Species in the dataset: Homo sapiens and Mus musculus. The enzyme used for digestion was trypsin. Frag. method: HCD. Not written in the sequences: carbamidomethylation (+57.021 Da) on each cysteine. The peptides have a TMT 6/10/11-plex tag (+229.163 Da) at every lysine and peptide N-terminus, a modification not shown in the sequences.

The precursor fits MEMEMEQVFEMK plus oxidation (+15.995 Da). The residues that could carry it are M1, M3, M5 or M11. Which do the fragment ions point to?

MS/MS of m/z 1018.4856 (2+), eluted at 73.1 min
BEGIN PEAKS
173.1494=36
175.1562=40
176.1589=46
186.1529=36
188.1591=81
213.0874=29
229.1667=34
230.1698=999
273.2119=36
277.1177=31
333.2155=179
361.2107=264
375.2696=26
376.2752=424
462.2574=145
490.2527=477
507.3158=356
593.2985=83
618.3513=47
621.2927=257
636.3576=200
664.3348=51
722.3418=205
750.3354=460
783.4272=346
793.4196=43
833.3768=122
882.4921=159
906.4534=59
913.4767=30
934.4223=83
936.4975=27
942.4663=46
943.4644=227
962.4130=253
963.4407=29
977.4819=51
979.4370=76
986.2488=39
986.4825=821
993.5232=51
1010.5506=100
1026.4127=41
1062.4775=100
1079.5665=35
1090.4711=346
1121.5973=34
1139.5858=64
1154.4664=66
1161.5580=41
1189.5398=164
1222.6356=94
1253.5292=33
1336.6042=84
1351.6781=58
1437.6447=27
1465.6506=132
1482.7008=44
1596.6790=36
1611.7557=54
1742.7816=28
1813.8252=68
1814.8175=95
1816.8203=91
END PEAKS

The ion evidence from b3 at 621.2927 and b4 at 750.3354 matches a modified M5 and not a modification on M3. The evidence from b1 at 361.2107, b2 at 490.2527 and b4 at 750.3354 fits M5 and not M1. The ions y2 at 507.3158, y3 at 636.3576 and y4 at 783.4272 fit M5 and not M11. Localized to M5: MEMEM[Oxidation]EQVFEMK.

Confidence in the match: 99%
Annotated peaks: 230.1698: tag ion, 277.1177: int FE, 333.2155: a1, 361.2107: b1, 376.2752: y1, 462.2574: a2, 490.2527: b2, 507.3158: y2, 593.2985: a3, 618.3513: y3-H2O, 621.2927: b3, 636.3576: y3, 722.3418: a4, 750.3354: b4, 783.4272: y4, 833.3768: b5-CH4SO, 882.4921: y5, 962.4130: b6-CH4SO, 986.4825: precursor-CH4SO++, 993.5232: y6-NH3, 1010.5506: y6, 1026.4127: b6, 1090.4711: b7-CH4SO, 1139.5858: y7, 1154.4664: b7, 1189.5398: b8-CH4SO, 1222.6356: y8-CH4SO, 1253.5292: b8, 1336.6042: b9-CH4SO, 1351.6781: y9-CH4SO, 1465.6506: b10-CH4SO, 1611.7557: y11-CH4SO